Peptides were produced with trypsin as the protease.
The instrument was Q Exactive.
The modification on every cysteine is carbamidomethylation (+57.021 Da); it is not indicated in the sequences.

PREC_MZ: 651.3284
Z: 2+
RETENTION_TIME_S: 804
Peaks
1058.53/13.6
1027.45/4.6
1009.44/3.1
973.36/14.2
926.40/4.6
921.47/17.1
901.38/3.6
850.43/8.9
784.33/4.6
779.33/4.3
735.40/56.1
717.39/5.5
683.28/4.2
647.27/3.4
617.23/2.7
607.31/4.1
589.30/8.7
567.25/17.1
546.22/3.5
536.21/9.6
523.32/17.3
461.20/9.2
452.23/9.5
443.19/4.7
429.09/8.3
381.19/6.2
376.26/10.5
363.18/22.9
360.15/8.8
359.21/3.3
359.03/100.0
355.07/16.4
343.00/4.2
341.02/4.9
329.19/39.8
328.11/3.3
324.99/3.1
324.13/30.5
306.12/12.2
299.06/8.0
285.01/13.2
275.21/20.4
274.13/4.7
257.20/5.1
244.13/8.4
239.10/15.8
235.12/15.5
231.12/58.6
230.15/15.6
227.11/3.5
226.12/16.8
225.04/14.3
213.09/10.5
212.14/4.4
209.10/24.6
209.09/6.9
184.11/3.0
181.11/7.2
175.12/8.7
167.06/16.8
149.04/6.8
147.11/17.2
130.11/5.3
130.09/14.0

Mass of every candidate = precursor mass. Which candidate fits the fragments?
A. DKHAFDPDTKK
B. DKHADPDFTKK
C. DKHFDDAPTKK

Result: B, DKHADPDFTKK.

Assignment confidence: 99%
Ion assignments: y1-NH3 = 130.09 | y1 = 147.11 | b2-H2O = 226.12 | b2 = 244.13 | y2-H2O = 257.20 | y2 = 275.21 | int HAD = 324.13 | int DPD = 328.11 | int PDF = 360.15 | b3-H2O = 363.18 | y3 = 376.26 | b3 = 381.19 | b4 = 452.23 | int PDFT = 461.20 | y4 = 523.32 | b5 = 567.25 | int PDFTK = 589.30 | y6-H2O = 717.39 | y6 = 735.40 | b7 = 779.33 | y7 = 850.43 | y8 = 921.47 | b8 = 926.40 | b9-H2O = 1009.44 | b9 = 1027.45 | y9 = 1058.53